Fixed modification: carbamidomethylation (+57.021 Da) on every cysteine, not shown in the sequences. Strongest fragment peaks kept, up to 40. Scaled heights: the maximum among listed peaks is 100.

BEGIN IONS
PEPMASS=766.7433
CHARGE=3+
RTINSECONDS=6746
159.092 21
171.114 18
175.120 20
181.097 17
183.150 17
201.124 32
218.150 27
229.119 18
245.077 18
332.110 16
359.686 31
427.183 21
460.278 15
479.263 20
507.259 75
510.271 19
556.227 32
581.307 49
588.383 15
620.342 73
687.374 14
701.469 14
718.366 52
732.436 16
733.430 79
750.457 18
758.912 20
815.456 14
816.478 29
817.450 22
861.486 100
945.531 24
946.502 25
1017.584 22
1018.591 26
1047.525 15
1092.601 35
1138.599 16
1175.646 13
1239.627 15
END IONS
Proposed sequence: [Gln->pyro-Glu]-QLSDEILKLDLTEVHATFSR
Confidence in the match: 90%
PTMs: cyclisation to pyroglutamate on the N-terminus; Formula: C102H164N26O34; Monoisotopic mass: 2297.1903 Da; Precursor mass error: +7.7 ppm; Backbone bonds with an ion: 10 of 19; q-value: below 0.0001; Protein's organism: Bombyx mori; Stretches of unproven order: Q1-D4, K8-D10, T12-V14, T17-S19
Identified fragments: 175.120 is y_1, 332.110 is int(SDE), 359.686 is y_6^2+, 427.183 is b_4, 510.271 is y_4, 556.227 is b_5, 581.307 is y_5, 718.366 is y_6, 758.912 is y_13^2+, 815.456 is y_14^2+, 1047.525 is y_9, 1138.599 is b_10

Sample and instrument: Taxonomy: Bombyx mori. Recorded for this sample: material: whole animal; time: pupa, day 3 post-pupation; stage: pupa. Proteins were proteolysed with trypsin. Mass spectrometer Orbitrap Exploris 480, fragmentation HCD.